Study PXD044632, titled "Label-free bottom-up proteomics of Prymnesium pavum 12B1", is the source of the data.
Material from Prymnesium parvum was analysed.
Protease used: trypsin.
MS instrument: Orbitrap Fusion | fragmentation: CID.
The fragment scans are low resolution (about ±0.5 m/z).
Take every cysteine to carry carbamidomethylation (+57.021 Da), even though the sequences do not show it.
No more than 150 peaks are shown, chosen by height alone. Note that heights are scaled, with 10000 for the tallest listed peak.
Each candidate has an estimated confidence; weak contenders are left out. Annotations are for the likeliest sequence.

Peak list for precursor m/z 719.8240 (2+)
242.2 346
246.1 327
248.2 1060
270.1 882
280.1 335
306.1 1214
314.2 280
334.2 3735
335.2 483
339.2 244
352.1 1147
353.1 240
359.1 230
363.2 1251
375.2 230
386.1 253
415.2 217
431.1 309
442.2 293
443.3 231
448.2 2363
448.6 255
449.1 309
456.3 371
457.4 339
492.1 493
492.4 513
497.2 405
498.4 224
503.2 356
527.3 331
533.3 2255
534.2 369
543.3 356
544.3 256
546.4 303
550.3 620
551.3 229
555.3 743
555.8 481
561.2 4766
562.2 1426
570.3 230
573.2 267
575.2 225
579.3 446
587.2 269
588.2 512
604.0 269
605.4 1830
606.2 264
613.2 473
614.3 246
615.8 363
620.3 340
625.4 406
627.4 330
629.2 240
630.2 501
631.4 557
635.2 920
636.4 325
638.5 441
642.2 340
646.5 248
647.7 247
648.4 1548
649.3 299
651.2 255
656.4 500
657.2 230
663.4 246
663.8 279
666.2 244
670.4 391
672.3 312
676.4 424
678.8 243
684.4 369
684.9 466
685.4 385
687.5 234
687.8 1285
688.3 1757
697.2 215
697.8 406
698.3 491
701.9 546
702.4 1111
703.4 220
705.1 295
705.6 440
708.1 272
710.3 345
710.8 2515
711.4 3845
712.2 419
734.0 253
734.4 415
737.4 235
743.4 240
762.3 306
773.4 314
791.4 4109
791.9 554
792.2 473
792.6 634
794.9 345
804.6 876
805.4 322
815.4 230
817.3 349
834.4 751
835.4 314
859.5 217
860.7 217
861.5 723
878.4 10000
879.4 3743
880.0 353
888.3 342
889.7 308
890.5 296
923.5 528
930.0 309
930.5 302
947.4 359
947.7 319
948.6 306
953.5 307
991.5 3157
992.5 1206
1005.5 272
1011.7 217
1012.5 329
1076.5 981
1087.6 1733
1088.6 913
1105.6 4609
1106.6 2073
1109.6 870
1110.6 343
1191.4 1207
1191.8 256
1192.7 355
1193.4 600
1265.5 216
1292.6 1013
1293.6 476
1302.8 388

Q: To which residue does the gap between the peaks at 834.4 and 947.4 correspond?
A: Observed difference: 113.0. Matching residue: leucine or isoleucine (L/I). Residue mass: 113.1.

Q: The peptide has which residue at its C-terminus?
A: It is lysine (K).

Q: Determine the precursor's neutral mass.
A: Subtract 1.00728 from the m/z and multiply the result by 2: 1437.633 Da.

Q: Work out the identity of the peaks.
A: 248.2 (y2), 363.2 (y3), 605.4 (y5), 734.4 (y6), 791.4 (y7), 878.4 (y8), 991.5 (y9), 1105.6 (y10), 334.2 (b2), 448.2 (b3), 561.2 (b4), 648.4 (b5), 834.4 (b7), 947.4 (b8), 1076.5 (b9), 1191.4 (b10), 1292.6 (b11), 773.4 (y7-H2O), 1087.6 (y10-H2O), 431.1 (b3-NH3), 543.3 (b4-H2O), 631.4 (b5-NH3), 688.3 (b6-NH3), 817.3 (b7-NH3), 306.1 (a2), 533.3 (a4), 620.3 (a5), 710.8 (precursor-H2O 2+), 562.2 (b4 M+1), 606.2 (y5 M+1), 649.3 (b5 M+1), 835.4 (b7 M+1), 879.4 (y8 M+1), 992.5 (y9 M+1), 1088.6 (y10-H2O M+1), 1106.6 (y10 M+1), 1293.6 (b11 M+1)

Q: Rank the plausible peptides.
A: M[+15.9949]WNISGELEDTK - very strong

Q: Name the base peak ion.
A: It is y8 at m/z 878.4: the last 8 residues (SGELEDTK), charge 1+.